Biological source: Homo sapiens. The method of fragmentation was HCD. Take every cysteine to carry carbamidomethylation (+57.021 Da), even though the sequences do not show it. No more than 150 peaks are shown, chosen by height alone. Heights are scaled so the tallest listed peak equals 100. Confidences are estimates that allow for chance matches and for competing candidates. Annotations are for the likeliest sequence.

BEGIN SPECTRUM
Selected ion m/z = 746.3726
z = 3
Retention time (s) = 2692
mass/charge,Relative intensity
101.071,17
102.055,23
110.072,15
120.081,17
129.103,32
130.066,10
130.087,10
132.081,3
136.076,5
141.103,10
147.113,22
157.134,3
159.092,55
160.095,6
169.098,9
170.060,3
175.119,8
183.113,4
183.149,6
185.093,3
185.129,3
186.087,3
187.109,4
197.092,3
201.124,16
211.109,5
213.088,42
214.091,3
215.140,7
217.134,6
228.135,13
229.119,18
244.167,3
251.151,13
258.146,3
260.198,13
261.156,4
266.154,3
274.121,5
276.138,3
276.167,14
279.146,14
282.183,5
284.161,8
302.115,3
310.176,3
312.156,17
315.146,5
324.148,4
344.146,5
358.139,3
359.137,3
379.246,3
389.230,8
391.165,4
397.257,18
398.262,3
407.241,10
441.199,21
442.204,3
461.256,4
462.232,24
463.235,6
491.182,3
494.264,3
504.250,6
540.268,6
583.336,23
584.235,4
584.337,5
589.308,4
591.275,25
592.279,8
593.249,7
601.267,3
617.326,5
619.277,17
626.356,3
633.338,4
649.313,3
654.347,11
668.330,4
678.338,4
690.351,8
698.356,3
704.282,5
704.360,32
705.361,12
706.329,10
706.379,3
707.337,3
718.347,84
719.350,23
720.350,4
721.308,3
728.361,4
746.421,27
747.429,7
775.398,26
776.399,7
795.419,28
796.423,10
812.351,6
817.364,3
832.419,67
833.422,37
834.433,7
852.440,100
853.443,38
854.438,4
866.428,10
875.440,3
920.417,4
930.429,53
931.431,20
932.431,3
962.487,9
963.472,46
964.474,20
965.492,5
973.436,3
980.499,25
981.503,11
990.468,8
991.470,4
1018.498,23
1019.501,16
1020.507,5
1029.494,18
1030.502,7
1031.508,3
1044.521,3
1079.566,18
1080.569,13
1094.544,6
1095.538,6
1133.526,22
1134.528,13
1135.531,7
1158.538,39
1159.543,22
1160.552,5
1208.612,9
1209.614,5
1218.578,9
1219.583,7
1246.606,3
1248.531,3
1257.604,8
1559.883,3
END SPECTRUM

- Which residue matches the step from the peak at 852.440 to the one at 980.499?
  Gap of 128.059 observed, consistent with residue mass 128.059 for glutamine (Q).

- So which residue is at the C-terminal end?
  That is lysine (K).

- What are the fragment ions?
  * 852.440 = y7
* 718.347 = b6
* 159.092 = imm. W
* 930.429 = b8
* 963.472 = y8-NH3
* 213.088 = internal PD
* 1158.538 = b10
* 853.443 = y7 13C
* 129.103 = y1-H2O
* 795.419 = y6
* 980.499 = y8
* 583.336 = y4
* 102.055 = imm. E
* 719.350 = b6 13C
* 147.113 = y1
* 1159.543 = b10 13C
* 441.199 = internal PDVE
* 931.431 = b8 13C
* 964.474 = y8-NH3 13C
* 1079.566 = y9
* 1029.494 = b9
* 229.119 = internal DI
* 397.257 = y3
* 101.071 = imm. Q
* 619.277 = b5
* 312.156 = internal DVP
* 201.124 = internal DI-CO
* 110.072 = imm. H
* 1080.569 = y9 13C
* 228.135 = internal VQ
* 251.151 = internal HL
* 260.198 = y2
* 981.503 = y8 13C
* 654.347 = y11(2+)
* 130.087 = y1-NH3
* 796.423 = y6 13C
* 866.428 = b8-CH4SO
* 962.487 = y8-H2O
* 1208.612 = y10
* 690.351 = a6
* 1257.604 = b11
* 1030.502 = b9 13C
* 504.250 = b4
* 1094.544 = b10-CH4SO
* 160.095 = imm. W 13C
* 540.268 = internal PDVEV
* 344.146 = internal DID
* 1160.552 = b10 13C2
* 584.337 = y4 13C
* 965.492 = b9-CH4SO
* 274.121 = internal DW-CO
* 1209.614 = y10 13C
* 668.330 = internal PDVEVQ
* 324.148 = internal WH
* 720.350 = b6 13C2
* 391.165 = b3
* 932.431 = b8 13C2
* 302.115 = internal DW
* 1031.508 = b9 13C2
* 379.246 = y3-H2O
* 491.182 = internal M[Oxidation]DID
* 649.313 = internal PDWHL
* 276.138 = b2
* 185.093 = internal PD-CO
* 442.204 = internal PDVE 13C
* 186.087 = internal QG
* 398.262 = y3 13C
* 601.267 = b5-H2O
* 214.091 = internal PD 13C

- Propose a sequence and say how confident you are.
  KM[Oxidation]DIDVPDVEVQGPDWHLK
P(correct): 0.99

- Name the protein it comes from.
  Neuroblast differentiation-associated protein AHNAK (AHNAK, Q09666), residues 858 to 876.

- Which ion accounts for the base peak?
  What appears at m/z 852.440 is y7, namely the last 7 residues (GPDWHLK), charge 1+.

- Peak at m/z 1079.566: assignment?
  The peak at m/z 1079.566 is y9: the last 9 residues (VQGPDWHLK), charge 1+.